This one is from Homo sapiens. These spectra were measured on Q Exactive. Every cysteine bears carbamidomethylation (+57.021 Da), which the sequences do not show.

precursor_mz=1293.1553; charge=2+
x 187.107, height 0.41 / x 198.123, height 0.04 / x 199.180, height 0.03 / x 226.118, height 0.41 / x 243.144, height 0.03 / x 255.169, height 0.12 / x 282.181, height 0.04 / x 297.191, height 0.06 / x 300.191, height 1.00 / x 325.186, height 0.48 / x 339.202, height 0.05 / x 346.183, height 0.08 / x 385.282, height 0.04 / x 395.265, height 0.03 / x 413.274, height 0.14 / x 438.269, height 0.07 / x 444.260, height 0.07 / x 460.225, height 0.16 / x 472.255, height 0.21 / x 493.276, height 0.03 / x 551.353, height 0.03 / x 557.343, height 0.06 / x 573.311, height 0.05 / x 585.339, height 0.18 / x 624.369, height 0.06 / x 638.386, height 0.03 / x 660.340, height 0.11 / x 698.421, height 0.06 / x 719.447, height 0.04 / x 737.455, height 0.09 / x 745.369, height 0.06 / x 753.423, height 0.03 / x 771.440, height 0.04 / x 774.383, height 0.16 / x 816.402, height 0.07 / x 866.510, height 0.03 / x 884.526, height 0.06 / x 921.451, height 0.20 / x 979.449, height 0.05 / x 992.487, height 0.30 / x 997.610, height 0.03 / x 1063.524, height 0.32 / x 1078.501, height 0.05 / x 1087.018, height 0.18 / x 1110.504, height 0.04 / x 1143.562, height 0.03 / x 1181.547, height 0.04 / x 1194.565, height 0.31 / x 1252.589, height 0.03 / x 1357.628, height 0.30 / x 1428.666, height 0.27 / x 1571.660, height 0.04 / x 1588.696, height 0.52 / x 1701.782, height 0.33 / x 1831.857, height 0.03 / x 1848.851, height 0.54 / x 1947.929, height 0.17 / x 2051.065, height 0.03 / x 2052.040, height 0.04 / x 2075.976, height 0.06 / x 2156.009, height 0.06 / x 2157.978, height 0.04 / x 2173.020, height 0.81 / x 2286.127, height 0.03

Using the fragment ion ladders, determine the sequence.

The precursor m/z of 1293.1553 at charge 2+ translates to a neutral mass of 2584.296 Da.

y series, read from the C-terminus, beginning at water plus a proton (19.018):
y ion 346.183: +327.165 = a gap, left open
y ion 460.225: +114.042 = N
y ion 573.311: +113.086 = L/I
y ion 660.340: +87.029 = S
y ion 774.383: +114.043 = N
y ion 921.451: +147.068 = F
y ion 992.487: +71.036 = A
y ion 1063.524: +71.037 = A
y ion 1194.565: +131.041 = M
y ion 1357.628: +163.063 = Y
y ion 1428.666: +71.038 = A
y ion 1588.696: +160.030 = C(+57.02)
y ion 1701.782: +113.086 = L/I
y ion 1848.851: +147.069 = F
y ion 1947.929: +99.078 = V
y ion 2075.976: +128.047 = Q
y ion 2173.020: +97.044 = P
MH+ minus the last y ion: 412.28 = a gap, left open

b ladder as read from the N-terminus, with a proton (1.007) as the base:
b2 187.107: +186.100 = a gap that may be S + V (this step gives no order)
b3 300.191: +113.084 = L/I
b4 413.274: +113.083 = L/I
b6 638.386: +225.112 = a gap that may be P + Q (this step gives no order)
b7 737.455: +99.069 = V
b8 884.526: +147.071 = F
b9 997.610: +113.084 = L/I

So far the sequence reads {186.100}LLPQVFLCAYMAAFNSLN{327.165}, with masses in place of the unread parts. I and L are not distinguished.

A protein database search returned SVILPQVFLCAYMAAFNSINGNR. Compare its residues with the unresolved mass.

186.100 = SV (calculated 186.100)
327.165 = GNR (calculated 327.166)
Peptide mass: 2584.293 Da (calculated).

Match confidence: 99%
Peak labels: y3 +GNR = 346.183, y4 +N = 460.225, y5 +I = 573.311, y6 +S = 660.340, y7 +N = 774.383, y8 +F = 921.451, y9 +A = 992.487, y10 +A = 1063.524, y11 +M = 1194.565, y12 +Y = 1357.628, y13 +A = 1428.666, y14 +C = 1588.696, y15 +L = 1701.782, y16 +F = 1848.851, y17 +V = 1947.929, y18 +Q = 2075.976, y19 +P = 2173.020, y19^2 = 1087.018, y20 +L = 2286.127, y20^2 = 1143.562, b2 +SV = 187.107, b3 +I = 300.191, b4 +L = 413.274, b6 +PQ = 638.386, b7 +V = 737.455, b8 +F = 884.526, b9 +L = 997.610, y14-NH3 = 1571.660, y19-NH3 = 2156.009, y19-NH3^2 = 1078.501, b3-H2O = 282.181, b4-H2O = 395.265, b7-H2O = 719.447, b8-H2O = 866.510, a4 = 385.282, internal PQ-CO = 198.123, internal PQ = 226.118, internal PQV = 325.186, internal LPQ = 339.202, internal LPQV = 438.269, internal PQVF = 472.255, internal PQVFL = 585.339, internal PQVFLC = 745.369